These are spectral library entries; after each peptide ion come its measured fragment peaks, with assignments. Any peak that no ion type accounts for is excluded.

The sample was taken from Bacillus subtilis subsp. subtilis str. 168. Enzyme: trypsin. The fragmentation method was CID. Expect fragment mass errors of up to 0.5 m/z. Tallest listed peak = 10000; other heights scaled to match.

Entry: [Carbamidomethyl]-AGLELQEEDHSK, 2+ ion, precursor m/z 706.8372
299.2/715 = b3
371.3/904 = y3
428.2/2737 = b4
429.2/668 = b4 13C
486.3/1463 = y4
487.4/527 = y4 13C
493.3/576 = y8++
541.3/1029 = b5
614.6/2481 = y10++
669.5/643 = b6
697.9/10000 = prec-H2O++
726.3/676 = y6-H2O
744.4/3641 = y6
745.4/527 = y6 13C
798.5/1038 = b7
855.4/1907 = y7-NH3
856.4/442 = y7-NH3 13C
872.4/3433 = y7
873.4/702 = y7 13C
927.4/707 = b8
985.5/4638 = y8
986.5/1535 = y8 13C
1042.6/690 = b9
1096.5/560 = y9-H2O
1114.6/3551 = y9
1115.7/1064 = y9 13C
1179.6/628 = b10
1227.6/943 = y10
1266.6/1526 = b11
1284.7/666 = y11
Certainty: strong